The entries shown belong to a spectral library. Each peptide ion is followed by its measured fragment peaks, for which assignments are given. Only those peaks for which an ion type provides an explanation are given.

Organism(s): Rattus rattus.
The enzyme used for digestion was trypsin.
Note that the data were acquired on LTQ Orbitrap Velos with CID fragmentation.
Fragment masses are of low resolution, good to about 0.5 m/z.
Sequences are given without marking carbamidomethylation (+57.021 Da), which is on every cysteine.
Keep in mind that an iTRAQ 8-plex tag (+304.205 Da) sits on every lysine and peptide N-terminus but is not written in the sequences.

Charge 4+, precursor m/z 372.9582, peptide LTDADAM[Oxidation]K
(634.43, 11) b3
(536.41, 47) y7^2
(519.44, 29) b2
(485.96, 26) y6^2
(476.76, 6) y6-H2O^2
(452.48, 12) y1 iso1
(451.42, 100) y1
(446.34, 8) b6^2
(437.44, 54) b6-H2O^2
(428.43, 20) y5^2
(419.50, 13) b1 iso1
(418.42, 70) b1
(401.92, 38) b5-H2O^2
(392.95, 25) y4^2
(335.30, 61) y3^2
(299.87, 28) y2^2
(226.22, 8) y1^2
P(correct): 0.99

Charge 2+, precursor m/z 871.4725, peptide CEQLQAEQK
(1292.63, 33) b8 iso1
(1291.59, 48) b8
(1277.69, 32) y8
(1164.59, 38) b7 iso1
(1163.61, 79) b7
(1148.70, 26) y7
(1034.62, 63) b6
(1020.65, 39) y6
(964.57, 41) b5 iso1
(963.56, 100) b5
(907.59, 25) y5
(890.56, 31) y5-NH3
(835.56, 90) b4
(780.57, 24) y4 iso1
(779.54, 70) y4
(723.40, 26) b3 iso1
(722.41, 78) b3
(594.32, 40) b2
(579.40, 24) y2
(562.41, 42) y2-NH3
(561.35, 33) y2-H2O
(451.34, 43) y1
P(correct): 0.99

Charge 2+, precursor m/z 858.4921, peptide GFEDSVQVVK
(1266.68, 36) b9 iso1
(1265.68, 65) b9
(1207.75, 15) y8
(1167.64, 23) b8 iso1
(1166.64, 56) b8
(1078.69, 25) y7
(1068.61, 22) b7 iso1
(1067.61, 48) b7
(964.68, 25) y6 iso1
(963.73, 73) y6
(939.54, 27) b6
(921.62, 28) b6-H2O
(876.72, 9) y5
(822.53, 20) b5-H2O
(777.52, 16) y4
(760.54, 15) y4-NH3
(754.45, 25) b4 iso1
(753.46, 100) b4
(649.49, 15) y3
(638.41, 24) b3
(550.39, 30) y2
(509.37, 18) b2
(481.33, 12) a2
(452.34, 10) y1 iso1
(451.38, 63) y1
(362.33, 15) b1
P(correct): 0.99

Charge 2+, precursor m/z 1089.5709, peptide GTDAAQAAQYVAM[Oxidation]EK
(1728.81, 18) b14 iso1
(1727.84, 20) b14
(1601.81, 26) y12 iso1
(1600.76, 36) y12
(1452.71, 29) b12 iso1
(1451.64, 33) b12
(1381.71, 52) b11 iso1
(1380.73, 60) b11
(1331.69, 19) y9 iso1
(1330.68, 22) y9
(1282.61, 31) b10 iso1
(1281.64, 49) b10
(1260.64, 18) y8 iso1
(1259.66, 24) y8
(1119.59, 17) b9 iso1
(1118.60, 46) b9
(990.60, 48) b8
(920.59, 23) b7 iso1
(919.56, 56) b7
(849.55, 28) b6 iso1
(848.51, 61) b6
(798.50, 29) y4
(720.41, 43) b5
(580.42, 20) y2
(579.30, 18) b3 iso1
(578.29, 100) b3
(451.38, 25) y1
P(correct): 0.99